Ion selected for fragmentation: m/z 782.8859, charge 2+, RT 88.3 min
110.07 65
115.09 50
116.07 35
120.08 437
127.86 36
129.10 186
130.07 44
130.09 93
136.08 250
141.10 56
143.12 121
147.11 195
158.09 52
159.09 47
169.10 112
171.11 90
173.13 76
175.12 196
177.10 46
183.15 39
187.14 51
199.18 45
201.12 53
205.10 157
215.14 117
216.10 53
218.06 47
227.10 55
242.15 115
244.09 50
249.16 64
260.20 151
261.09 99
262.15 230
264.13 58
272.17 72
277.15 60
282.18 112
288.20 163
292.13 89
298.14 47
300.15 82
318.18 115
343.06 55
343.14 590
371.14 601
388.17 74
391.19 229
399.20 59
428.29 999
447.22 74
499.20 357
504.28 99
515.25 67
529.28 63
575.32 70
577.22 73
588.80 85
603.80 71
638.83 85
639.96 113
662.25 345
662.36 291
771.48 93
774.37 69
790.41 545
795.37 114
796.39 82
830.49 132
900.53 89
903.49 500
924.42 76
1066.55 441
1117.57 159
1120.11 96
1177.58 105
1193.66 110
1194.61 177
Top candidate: not identified

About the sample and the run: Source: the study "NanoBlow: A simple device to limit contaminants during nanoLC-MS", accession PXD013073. The sample was taken from Mus musculus. Conditions of this sample: material: brain tryptic digest; dose: 100 ng peptide injected. The protease used was trypsin. Acquisition details: instrument Q Exactive, fragmentation HCD.